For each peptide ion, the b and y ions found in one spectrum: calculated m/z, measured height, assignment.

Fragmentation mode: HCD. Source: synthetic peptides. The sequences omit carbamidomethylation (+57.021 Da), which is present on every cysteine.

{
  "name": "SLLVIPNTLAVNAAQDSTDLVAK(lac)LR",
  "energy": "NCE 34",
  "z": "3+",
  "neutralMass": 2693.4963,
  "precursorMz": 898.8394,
  "peaks": {"314.21": [100, "b3"], "413.28": [65, "b4"], "559.36": [45, "y4"], "1189.64": [43, "y10"], "201.12": [42, "b2"], "1074.62": [29, "y9"], "658.42": [26, "y5"], "1317.70": [26, "y11"], "1388.74": [23, "y12"], "886.54": [22, "y7"], "771.51": [22, "y6"], "288.20": [21, "y2"], "987.58": [18, "y8"], "1573.82": [18, "y14"], "175.12": [17, "y1"], "488.32": [17, "y3"], "1459.78": [12, "y13"], "526.36": [11, "b5"], "1672.89": [10, "y15"], "1743.92": [5, "y16"], "1085.08": [2, "y20(2+)"], "1022.62": [2, "b10"], "951.59": [2, "b9"], "838.50": [2, "b8"], "1121.69": [2, "b11"]}
}

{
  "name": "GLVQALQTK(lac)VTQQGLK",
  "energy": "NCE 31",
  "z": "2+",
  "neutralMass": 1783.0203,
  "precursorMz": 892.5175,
  "peaks": {"674.38": [100, "y6"], "1074.62": [91, "y9"], "1202.67": [78, "y10"], "1315.76": [71, "y11"], "773.45": [70, "y7"], "445.28": [63, "y4"], "171.11": [59, "b2"], "1386.80": [54, "y12"], "973.57": [51, "y8"], "270.18": [46, "b3"], "469.28": [43, "b5"], "147.11": [39, "y1"], "317.22": [30, "y3"], "582.36": [22, "b6"], "573.34": [21, "y5"], "398.24": [19, "b4"], "1514.85": [12, "y13"], "1011.58": [11, "b9"], "710.42": [8, "b7"], "260.20": [7, "y2"], "811.47": [4, "b8"], "1339.76": [1, "b12"], "1613.92": [1, "y14"]}
}

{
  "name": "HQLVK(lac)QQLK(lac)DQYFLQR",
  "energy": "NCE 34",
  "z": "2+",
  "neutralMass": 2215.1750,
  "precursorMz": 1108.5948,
  "peaks": {"266.12": [100, "b2"], "854.45": [74, "y6"], "1738.91": [44, "y12"], "379.21": [42, "b3"], "478.28": [32, "b4"], "175.12": [31, "y1"], "1538.80": [31, "y11"], "1410.74": [30, "y10"], "1837.98": [30, "y13"], "1169.59": [30, "y8"], "1951.06": [29, "y14"], "1282.68": [28, "y9"], "969.48": [26, "y7"], "563.33": [17, "y4"], "678.39": [16, "b5"], "726.39": [15, "y5"], "806.45": [14, "b6"], "416.26": [12, "y3"], "934.51": [11, "b7"], "303.18": [10, "y2"], "1047.59": [5, "b8"], "1247.71": [5, "b9"], "1362.74": [4, "b10"]}
}

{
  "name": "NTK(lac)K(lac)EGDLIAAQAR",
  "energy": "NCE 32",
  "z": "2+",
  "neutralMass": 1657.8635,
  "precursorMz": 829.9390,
  "peaks": {"1043.55": [100, "y10"], "1243.66": [79, "y11"], "914.51": [78, "y9"], "516.29": [65, "y5"], "416.21": [57, "b3"], "445.25": [37, "y4"], "742.46": [29, "y7"], "629.37": [28, "y6"], "374.21": [21, "y3"], "175.12": [20, "y1"], "246.16": [19, "y2"], "616.33": [13, "b4"], "216.10": [13, "b2"], "1443.78": [12, "y12"], "857.48": [12, "y8"], "722.39": [8, "y12(2+)"], "745.37": [5, "b5"], "917.42": [4, "b7"], "1143.59": [2, "b9"], "622.34": [2, "y11(2+)"], "1030.51": [2, "b8"], "572.30": [2, "b9(2+)"], "1214.63": [1, "b10"], "772.92": [1, "y13(2+)"], "802.39": [1, "b6"], "1285.66": [1, "b11"]}
}

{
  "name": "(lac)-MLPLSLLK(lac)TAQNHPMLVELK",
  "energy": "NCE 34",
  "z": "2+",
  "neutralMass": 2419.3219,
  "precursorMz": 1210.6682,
  "peaks": {"829.49": [100, "y7"], "317.15": [67, "b2"], "414.21": [64, "b3"], "1380.73": [50, "y12"], "1580.85": [38, "y13"], "527.29": [32, "b4"], "1279.68": [27, "y11"], "1693.93": [26, "y14"], "260.20": [24, "y2"], "389.24": [20, "y3"], "966.54": [19, "y8"], "614.32": [18, "b5"], "1080.59": [17, "y9"], "488.31": [17, "y4"], "147.11": [16, "y1"], "204.07": [15, "b1"], "1807.01": [11, "y15"], "601.39": [10, "y5"], "1208.65": [9, "y10"], "1894.05": [7, "y16"], "840.49": [7, "b7"], "727.41": [6, "b6"], "732.43": [5, "y6"], "790.93": [5, "y13(2+)"], "1052.60": [4, "y18(2+)"], "1591.85": [3, "b13"]}
}

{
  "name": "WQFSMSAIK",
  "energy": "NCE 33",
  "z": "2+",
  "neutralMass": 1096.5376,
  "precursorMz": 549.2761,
  "peaks": {"783.41": [100, "y7"], "636.34": [34, "y6"], "147.11": [28, "y1"], "315.15": [23, "b2"], "911.47": [21, "y8"], "260.20": [19, "y2"], "418.27": [19, "y4"], "549.31": [17, "y5"], "331.23": [10, "y3"]}
}

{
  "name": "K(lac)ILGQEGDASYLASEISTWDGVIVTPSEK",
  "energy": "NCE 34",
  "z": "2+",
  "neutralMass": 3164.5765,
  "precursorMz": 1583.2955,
  "peaks": {"460.24": [100, "y4"], "561.29": [71, "y5"], "773.44": [31, "y7"], "660.36": [29, "y6"], "929.53": [25, "y9"], "314.21": [25, "b2"], "1418.72": [18, "y13"], "427.29": [14, "b3"], "363.19": [14, "y3"], "1230.64": [10, "y11"], "1044.56": [10, "y10"], "1331.68": [9, "y12"], "1818.91": [8, "y17"], "741.41": [8, "b6"], "612.37": [7, "b5"], "276.16": [7, "y2"], "913.46": [6, "b8"], "1747.87": [6, "y16"], "966.50": [5, "y18(2+)"], "1071.53": [5, "b10"], "1531.80": [4, "y14"], "147.11": [4, "y1"], "1234.59": [4, "b11"], "984.50": [4, "b9"], "1347.68": [4, "b12"], "484.31": [3, "b4"]}
}

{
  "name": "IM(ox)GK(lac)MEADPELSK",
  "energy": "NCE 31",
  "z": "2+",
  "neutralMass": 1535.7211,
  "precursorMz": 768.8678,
  "peaks": {"573.32": [100, "y5"], "1019.47": [41, "y9"], "1276.61": [37, "y11"], "261.13": [32, "b2"], "234.14": [30, "y2"], "888.43": [21, "y8"], "759.39": [19, "y7"], "347.23": [13, "y3"], "518.26": [11, "b4"], "147.11": [11, "y1"], "318.15": [10, "b3"], "688.35": [10, "y6"], "649.30": [6, "b5"], "712.33": [6, "y12(2+)"], "1219.59": [5, "y10"], "964.41": [5, "b8"], "610.30": [4, "y10(2+)"], "778.35": [3, "b6"], "849.38": [2, "b7"], "380.20": [2, "y7(2+)"], "476.27": [2, "y4"], "510.24": [1, "y9(2+)"], "482.71": [1, "b8(2+)"], "695.82": [1, "b12(2+)"], "1190.51": [1, "b10"], "1303.59": [1, "b11"], "1423.64": [1, "y12"], "1390.62": [1, "b12"]}
}

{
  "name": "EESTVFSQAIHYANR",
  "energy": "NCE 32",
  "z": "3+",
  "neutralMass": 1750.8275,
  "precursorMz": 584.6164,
  "peaks": {"603.80": [100, "y10(2+)"], "660.32": [58, "y5"], "530.27": [50, "y9(2+)"], "523.26": [35, "y4"], "844.44": [29, "y7"], "773.41": [28, "y6"], "259.09": [24, "b2"], "175.12": [23, "y1"], "653.34": [20, "y11(2+)"], "1059.53": [15, "y9"], "360.20": [13, "y3"], "972.50": [10, "y8"], "1206.60": [8, "y10"], "330.66": [8, "y5(2+)"], "422.72": [8, "y7(2+)"], "747.38": [8, "y13(2+)"], "486.75": [7, "y8(2+)"], "703.86": [6, "y12(2+)"], "289.16": [4, "y2"], "693.31": [3, "b6"], "346.12": [2, "b3"], "546.24": [1, "b5"], "447.17": [1, "b4"], "780.34": [1, "b7"]}
}

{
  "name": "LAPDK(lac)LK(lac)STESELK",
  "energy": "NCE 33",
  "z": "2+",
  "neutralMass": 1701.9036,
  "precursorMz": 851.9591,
  "peaks": {"759.90": [100, "y12(2+)"], "993.51": [65, "y8"], "793.39": [52, "y7"], "1106.59": [39, "y9"], "1421.74": [20, "y11"], "1518.79": [19, "y12"], "476.27": [17, "y4"], "260.20": [17, "y2"], "1306.71": [16, "y10"], "147.11": [16, "y1"], "706.36": [15, "y6"], "795.42": [9, "y13(2+)"], "653.86": [9, "y10(2+)"], "185.13": [9, "b2"], "605.31": [7, "y5"], "597.32": [4, "b5"], "710.41": [3, "b6"], "389.24": [2, "y3"], "910.52": [2, "b7"]}
}

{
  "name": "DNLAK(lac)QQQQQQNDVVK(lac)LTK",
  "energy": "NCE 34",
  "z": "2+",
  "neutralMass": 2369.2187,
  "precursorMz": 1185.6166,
  "peaks": {"561.36": [100, "y4"], "230.08": [91, "b2"], "343.16": [86, "b3"], "361.24": [69, "y3"], "660.43": [59, "y5"], "414.20": [57, "b4"], "248.16": [50, "y2"], "147.11": [31, "y1"], "759.50": [31, "y6"], "614.31": [30, "b5"], "988.57": [25, "y8"]}
}